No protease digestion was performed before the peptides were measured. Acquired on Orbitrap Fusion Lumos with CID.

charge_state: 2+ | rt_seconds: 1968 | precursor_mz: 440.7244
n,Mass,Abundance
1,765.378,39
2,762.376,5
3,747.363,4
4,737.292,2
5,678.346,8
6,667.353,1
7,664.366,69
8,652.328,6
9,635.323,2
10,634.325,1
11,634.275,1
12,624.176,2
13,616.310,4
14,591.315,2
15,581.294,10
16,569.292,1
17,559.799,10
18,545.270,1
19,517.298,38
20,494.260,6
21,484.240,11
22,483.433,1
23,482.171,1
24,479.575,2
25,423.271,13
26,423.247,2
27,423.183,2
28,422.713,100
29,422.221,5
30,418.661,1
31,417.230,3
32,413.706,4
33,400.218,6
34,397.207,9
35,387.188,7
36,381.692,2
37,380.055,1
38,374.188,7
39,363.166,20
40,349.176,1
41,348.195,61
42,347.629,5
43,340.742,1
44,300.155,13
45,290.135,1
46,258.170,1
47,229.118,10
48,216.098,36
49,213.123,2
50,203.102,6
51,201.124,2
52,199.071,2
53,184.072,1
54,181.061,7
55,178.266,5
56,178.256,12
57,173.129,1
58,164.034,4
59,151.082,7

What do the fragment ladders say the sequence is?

The precursor has m/z 440.7244 and charge 2+, which gives a neutral mass of 879.434 Da.

y series (read from the C-terminus; start 19.018, water plus a proton):
y2 203.102: +184.084 = a gap consistent with P + S
y3 290.135: +87.033 = S
y4 387.188: +97.053 = P
y5 484.240: +97.052 = P
y6 581.294: +97.054 = P
y7 652.328: +71.034 = A
Gap between the last y ion and the whole peptide (MH+): 228.11 = a gap consistent with D + L/I, or E + V

With a proton (1.007) as the starting point, the b ladder from the N-terminus reads:
b2 229.118: +228.111 = a gap consistent with D + L/I, or E + V, or M + P
b3 300.155: +71.037 = A
b4 397.207: +97.052 = P
b5 494.260: +97.053 = P
b6 591.315: +97.055 = P
b7 678.346: +87.031 = S
b8 765.378: +87.032 = S
The gap from the last b ion to the whole peptide (MH+, less water) is 97.05, which corresponds to P

Result: <gap 228.111>APPPSSP, incomplete where a mass is shown.

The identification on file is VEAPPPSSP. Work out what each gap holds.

228.111 = VE (calculated 228.111)
Whole peptide: calculated 879.434 Da, measured 879.434.

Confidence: 99%
Peaks accounted for: 765.378 b(8); 300.155 b(3); 484.240 y(5); 581.294 y(6); 229.118 b(2); 397.207 b(4); 678.346 b(7); 387.188 y(4); 494.260 b(5); 203.102 y(2); 652.328 y(7); 747.363 b(8)-H2O; 201.124 a(2); 591.315 b(6); 634.325 y(7)-H2O; 290.135 y(3)
Further peaks fit a co-eluting peptide: SQFPSSKV (2+, m/z 440.23): 216.098 b(2); 363.166 b(3); 517.298 y(5); 664.366 y(6); 762.376 b(7)